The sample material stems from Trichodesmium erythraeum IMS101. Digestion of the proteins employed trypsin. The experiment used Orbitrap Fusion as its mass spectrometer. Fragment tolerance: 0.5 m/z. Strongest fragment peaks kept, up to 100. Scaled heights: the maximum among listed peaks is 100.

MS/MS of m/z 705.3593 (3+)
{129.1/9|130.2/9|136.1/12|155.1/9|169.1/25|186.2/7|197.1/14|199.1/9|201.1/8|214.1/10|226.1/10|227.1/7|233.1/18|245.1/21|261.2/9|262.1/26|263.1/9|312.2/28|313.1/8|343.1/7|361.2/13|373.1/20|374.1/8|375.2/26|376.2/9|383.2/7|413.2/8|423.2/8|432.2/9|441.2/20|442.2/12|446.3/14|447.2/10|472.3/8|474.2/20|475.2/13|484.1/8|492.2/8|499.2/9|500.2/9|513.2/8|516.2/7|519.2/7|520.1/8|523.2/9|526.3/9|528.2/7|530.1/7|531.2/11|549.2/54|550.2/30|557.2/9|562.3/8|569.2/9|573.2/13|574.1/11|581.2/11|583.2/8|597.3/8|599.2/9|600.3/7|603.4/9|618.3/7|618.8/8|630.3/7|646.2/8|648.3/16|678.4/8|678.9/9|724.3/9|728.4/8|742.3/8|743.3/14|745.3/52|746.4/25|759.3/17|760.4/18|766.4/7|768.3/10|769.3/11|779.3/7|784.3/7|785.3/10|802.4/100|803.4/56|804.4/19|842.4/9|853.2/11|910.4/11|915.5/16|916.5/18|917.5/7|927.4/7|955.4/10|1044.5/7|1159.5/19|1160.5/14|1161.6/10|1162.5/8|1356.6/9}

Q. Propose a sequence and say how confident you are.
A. IFNVVGEPVDELGPVGTEDK [confident]

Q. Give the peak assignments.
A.
mz,ion
129.1,y1-H2O
233.1,a2
245.1,y2-NH3
261.2,b2
262.1,y2
373.1,y3-H2O or y7++
375.2,b3
376.2,b3 13C
474.2,b4
492.2,y4
531.2,y5-H2O
549.2,y5
648.3,y6
678.4,y13++
743.3,y14++
745.3,y7
746.4,y7 13C
759.3,b7
784.3,y8-H2O
785.3,y8-NH3
802.4,y8
803.4,y8 13C
915.5,y9
955.4,b9
1044.5,y10
1159.5,y11
1160.5,y11 13C

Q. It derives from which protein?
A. ATP synthase subunit beta (atpD, Q10Z38), residues 100 to 119.